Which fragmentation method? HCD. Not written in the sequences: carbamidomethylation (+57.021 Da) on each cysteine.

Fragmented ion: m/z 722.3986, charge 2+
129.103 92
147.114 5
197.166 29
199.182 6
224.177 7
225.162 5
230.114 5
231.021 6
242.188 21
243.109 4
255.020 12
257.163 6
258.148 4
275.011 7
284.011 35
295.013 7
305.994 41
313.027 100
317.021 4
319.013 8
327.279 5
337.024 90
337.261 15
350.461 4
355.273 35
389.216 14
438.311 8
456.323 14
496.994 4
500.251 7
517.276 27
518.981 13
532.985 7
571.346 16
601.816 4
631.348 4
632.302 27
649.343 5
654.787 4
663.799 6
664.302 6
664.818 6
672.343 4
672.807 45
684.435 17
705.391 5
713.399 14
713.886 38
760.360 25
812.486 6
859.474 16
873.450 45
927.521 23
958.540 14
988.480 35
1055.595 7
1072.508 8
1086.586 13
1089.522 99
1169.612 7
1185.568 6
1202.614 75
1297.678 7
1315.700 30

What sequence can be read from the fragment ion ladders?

Precursor m/z 722.3986 at 2+ works out to 1442.783 Da neutral mass.

y series, C-terminal residue first, counted from water plus a proton (19.018):
y1 147.114: +128.096 = K
y3 389.216: +242.102 = maybe N + Q; order not shown
y4 517.276: +128.060 = Q
y5 632.302: +115.026 = D
y6 760.360: +128.058 = Q
y7 873.450: +113.090 = L/I
y8 988.480: +115.030 = D
y9 1089.522: +101.042 = T
y10 1202.614: +113.092 = L/I
y11 1315.700: +113.086 = L/I
Last y ion to whole peptide (MH+): 128.09 = K

Series: b; read from: N-terminus; start: a proton (1.007):
b2 242.188: +241.181 = maybe K + L/I; order not shown
b3 355.273: +113.085 = L/I
b4 456.323: +101.050 = T
b5 571.346: +115.023 = D
b6 684.435: +113.089 = L/I
b7 812.486: +128.051 = Q
b8 927.521: +115.035 = D
b9 1055.595: +128.074 = Q
b11 1297.678: +242.083 = maybe N + Q; order not shown
Final b -> MH+ less water: 128.10 = K

These singly charged ions give only part of the sequence: KLLTDLQDQ[gap 242.083]K. Any L could be I.

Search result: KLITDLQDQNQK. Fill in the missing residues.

Gap 242.083 -> NQ (242.102)
Peptide mass: 1442.773 Da (calculated).

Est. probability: 99%
Assignments: 147.114 [y1]; 389.216 [y3]; 517.276 [y4]; 632.302 [y5]; 760.360 [y6]; 873.450 [y7]; 988.480 [y8]; 1089.522 [y9]; 1202.614 [y10]; 601.816 [y10++]; 1315.700 [y11]; 242.188 [b2]; 355.273 [b3]; 456.323 [b4]; 571.346 [b5]; 684.435 [b6]; 812.486 [b7]; 927.521 [b8]; 1055.595 [b9]; 1169.612 [b10]; 1297.678 [b11]; 649.343 [b11++]; 129.103 [y1-H2O]; 257.163 [y2-H2O]; 258.148 [y2-NH3]; 500.251 [y4-NH3]; 1072.508 [y9-NH3]; 1185.568 [y10-NH3]; 224.177 [b2-H2O]; 225.162 [b2-NH3]; 337.261 [b3-H2O]; 438.311 [b4-H2O]; 327.279 [a3]; 713.399 [precursor-H2O++]; 713.886 [precursor-NH3++]; 243.109 [int. QN]